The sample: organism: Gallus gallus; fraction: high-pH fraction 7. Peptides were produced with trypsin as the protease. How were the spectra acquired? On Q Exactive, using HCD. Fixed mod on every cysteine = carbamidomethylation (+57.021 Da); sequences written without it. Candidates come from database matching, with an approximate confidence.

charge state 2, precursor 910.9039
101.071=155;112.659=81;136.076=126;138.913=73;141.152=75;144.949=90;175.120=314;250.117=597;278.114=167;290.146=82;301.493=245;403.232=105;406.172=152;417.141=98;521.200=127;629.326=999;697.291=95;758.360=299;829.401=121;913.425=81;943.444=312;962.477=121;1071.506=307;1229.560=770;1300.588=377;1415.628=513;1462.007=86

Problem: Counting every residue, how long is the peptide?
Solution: Peptide length = 16 residues.

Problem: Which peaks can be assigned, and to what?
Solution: 175.120 -> y1, 290.146 -> y2, 403.232 -> y3, 629.326 -> y5, 758.360 -> y6, 829.401 -> y7, 943.444 -> y8, 1071.506 -> y9, 1229.560 -> y11, 1300.588 -> y12, 1415.628 -> y13, 278.114 -> b2, 406.172 -> b3, 521.200 -> b4, 250.117 -> a2, 101.071 -> imm Q, 136.076 -> imm Y

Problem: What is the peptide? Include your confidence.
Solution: NYQDAGTQNAEPELDR, 0.99

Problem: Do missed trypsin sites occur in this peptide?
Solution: Count: 0.

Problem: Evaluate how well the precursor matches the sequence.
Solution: Since the calculated m/z is 910.9059, the error works out to -2.2 ppm.